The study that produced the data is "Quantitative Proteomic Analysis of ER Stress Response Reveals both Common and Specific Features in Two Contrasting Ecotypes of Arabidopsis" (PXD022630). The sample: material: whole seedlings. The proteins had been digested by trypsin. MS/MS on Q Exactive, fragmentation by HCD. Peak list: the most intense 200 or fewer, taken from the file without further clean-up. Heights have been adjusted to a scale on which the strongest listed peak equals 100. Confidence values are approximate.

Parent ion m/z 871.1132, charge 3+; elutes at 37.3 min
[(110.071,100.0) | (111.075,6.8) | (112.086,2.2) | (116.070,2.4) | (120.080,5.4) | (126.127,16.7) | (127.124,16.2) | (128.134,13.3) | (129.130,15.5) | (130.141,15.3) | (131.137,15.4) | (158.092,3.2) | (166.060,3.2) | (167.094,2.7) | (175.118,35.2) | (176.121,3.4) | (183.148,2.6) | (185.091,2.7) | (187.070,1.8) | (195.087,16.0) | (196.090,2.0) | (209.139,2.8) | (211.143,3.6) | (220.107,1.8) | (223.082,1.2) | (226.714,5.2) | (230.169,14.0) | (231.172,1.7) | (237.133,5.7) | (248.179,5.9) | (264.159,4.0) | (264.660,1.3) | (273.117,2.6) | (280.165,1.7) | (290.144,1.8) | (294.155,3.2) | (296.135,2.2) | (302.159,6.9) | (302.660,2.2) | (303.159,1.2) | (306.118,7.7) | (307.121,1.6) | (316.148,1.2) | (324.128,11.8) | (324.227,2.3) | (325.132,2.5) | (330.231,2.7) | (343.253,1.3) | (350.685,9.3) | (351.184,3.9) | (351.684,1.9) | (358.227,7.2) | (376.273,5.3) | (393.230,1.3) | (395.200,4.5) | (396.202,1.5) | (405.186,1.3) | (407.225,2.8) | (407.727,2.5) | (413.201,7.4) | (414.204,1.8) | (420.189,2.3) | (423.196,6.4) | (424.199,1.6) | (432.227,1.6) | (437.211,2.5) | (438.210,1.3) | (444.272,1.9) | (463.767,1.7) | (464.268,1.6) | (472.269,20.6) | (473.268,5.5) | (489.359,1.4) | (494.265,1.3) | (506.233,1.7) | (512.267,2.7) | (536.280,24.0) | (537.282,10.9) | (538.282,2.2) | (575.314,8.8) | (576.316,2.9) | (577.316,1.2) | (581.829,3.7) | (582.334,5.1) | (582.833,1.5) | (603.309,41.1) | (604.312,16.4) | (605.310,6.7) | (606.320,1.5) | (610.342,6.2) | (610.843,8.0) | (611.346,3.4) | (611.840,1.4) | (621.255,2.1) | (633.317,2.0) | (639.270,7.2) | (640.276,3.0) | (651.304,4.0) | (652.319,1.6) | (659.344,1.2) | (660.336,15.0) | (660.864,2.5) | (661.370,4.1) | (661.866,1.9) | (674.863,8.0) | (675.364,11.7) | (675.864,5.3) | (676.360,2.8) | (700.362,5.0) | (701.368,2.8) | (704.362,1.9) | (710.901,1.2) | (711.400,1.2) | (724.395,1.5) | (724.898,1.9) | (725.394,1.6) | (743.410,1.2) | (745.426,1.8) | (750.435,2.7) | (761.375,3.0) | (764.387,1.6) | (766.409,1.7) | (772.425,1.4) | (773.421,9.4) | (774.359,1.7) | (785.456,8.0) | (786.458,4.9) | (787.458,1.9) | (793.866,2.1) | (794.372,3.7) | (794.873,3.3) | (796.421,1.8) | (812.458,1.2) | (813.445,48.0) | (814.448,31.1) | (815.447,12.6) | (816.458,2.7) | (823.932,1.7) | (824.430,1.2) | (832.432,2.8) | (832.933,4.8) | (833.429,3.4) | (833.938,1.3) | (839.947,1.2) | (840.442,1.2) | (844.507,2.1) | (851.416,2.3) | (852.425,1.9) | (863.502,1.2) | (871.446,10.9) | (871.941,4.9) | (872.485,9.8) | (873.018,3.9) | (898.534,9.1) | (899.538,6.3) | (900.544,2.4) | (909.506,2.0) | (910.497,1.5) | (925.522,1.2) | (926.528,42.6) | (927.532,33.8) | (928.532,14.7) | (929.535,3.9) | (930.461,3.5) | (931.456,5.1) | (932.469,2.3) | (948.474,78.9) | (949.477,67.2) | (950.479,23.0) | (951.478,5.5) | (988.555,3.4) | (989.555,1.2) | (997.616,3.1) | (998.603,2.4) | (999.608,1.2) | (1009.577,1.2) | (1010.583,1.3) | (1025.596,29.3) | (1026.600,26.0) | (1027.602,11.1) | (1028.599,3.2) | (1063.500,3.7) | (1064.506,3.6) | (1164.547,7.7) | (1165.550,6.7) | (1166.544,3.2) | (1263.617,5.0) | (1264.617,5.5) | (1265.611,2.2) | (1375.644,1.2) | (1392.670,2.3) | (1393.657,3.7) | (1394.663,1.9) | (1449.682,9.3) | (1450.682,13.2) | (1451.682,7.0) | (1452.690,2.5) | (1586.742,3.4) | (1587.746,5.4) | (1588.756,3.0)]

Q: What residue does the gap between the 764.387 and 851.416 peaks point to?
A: The distance between the peaks is 87.029, which fits the residue mass of serine (S), 87.032.

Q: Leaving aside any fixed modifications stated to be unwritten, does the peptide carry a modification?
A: Yes (a TMT 6/10/11-plex tag on the N-terminus).

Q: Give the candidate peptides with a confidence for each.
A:
#1 [+229.1629]-QNMPLLVHGEVTDPSIDVFDR (almost certain)

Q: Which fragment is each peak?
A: 175.118 = y1, 290.144 = y2, 437.211 = y3, 536.280 = y4, 651.304 = y5, 764.387 = y6, 851.416 = y7, 948.474 = y8, 1063.500 = y9, 1164.547 = y10, 1263.617 = y11, 1449.682 = y13, 1586.742 = y14, 793.866 = y14^2, 358.227 = b1, 472.269 = b2, 603.309 = b3, 700.362 = b4, 813.445 = b5, 926.528 = b6, 1025.596 = b7, 581.829 = b8^2, 610.342 = b9^2, 674.863 = b10^2, 724.395 = b11^2, 832.432 = b13^2, 158.092 = y1-17, 273.117 = y2-17, 420.189 = y3-17, 930.461 = y8-18, 796.421 = b5-17, 909.506 = b6-17, 766.409 = b12-17^2, 330.231 = a1, 444.272 = a2, 575.314 = a3, 785.456 = a5, 898.534 = a6, 167.094 = int(HG-28), 183.148 = int(PL-28), 185.091 = int(PS), 187.070 = int(GE), 195.087 = int(HG), 209.139 = int(VH-28), 211.143 = int(PL), 237.133 = int(VH), 294.155 = int(VHG), 306.118 = int(HGE-18), 316.148 = int(VTD), 324.128 = int(HGE), 324.227 = int(PLL), 413.201 = int(VTDP), 423.196 = int(VHGE), 512.267 = int(PSIDV), 659.344 = int(PSIDVF), 110.071 = immonium H, 112.086 = immonium R-17, 120.080 = immonium F, 230.169 = tag ion, 126.127 = reporter, 127.124 = reporter, 128.134 = reporter, 129.130 = reporter, 130.141 = reporter, 131.137 = reporter, 111.075 = immonium H M+1, 176.121 = y1 M+1, 196.090 = int(HG) M+1, 231.172 = tag ion M+1, 307.121 = int(HGE-18) M+1, 325.132 = int(HGE) M+1, 414.204 = int(VTDP) M+1, 424.199 = int(VHGE) M+1, 438.210 = y3 M+1, 473.268 = b2 M+1, 537.282 = y4 M+1, 538.282 = y4 M+2, 576.316 = a3 M+1, 577.316 = a3 M+2, 582.334 = b8^2 M+1, 582.833 = b8^2 M+2, 604.312 = b3 M+1, 605.310 = b3 M+2, 606.320 = b3 M+3, 610.843 = b9^2 M+1, 611.346 = b9^2 M+2, 611.840 = b9^2 M+3, 652.319 = y5 M+1, 675.364 = b10^2 M+1, 675.864 = b10^2 M+2, 676.360 = b10^2 M+3, 701.368 = b4 M+1, 724.898 = b11^2 M+1, 725.394 = b11^2 M+2, 786.458 = a5 M+1, 787.458 = a5 M+2, 794.372 = y14^2 M+1, 794.873 = y14^2 M+2, 814.448 = b5 M+1, 815.447 = b5 M+2, 816.458 = b5 M+3, 832.933 = b13^2 M+1, 833.429 = b13^2 M+2, 833.938 = b13^2 M+3, 852.425 = y7 M+1, 899.538 = a6 M+1, 900.544 = a6 M+2, 910.497 = b6-17 M+1, 927.532 = b6 M+1, 928.532 = b6 M+2, 929.535 = b6 M+3, 949.477 = y8 M+1, 950.479 = y8 M+2, 951.478 = y8 M+3, 1026.600 = b7 M+1, 1027.602 = b7 M+2, 1028.599 = b7 M+3, 1064.506 = y9 M+1, 1165.550 = y10 M+1, 1166.544 = y10 M+2, 1264.617 = y11 M+1, 1265.611 = y11 M+2, 1450.682 = y13 M+1, 1451.682 = y13 M+2, 1452.690 = y13 M+3, 1587.746 = y14 M+1, 1588.756 = y14 M+2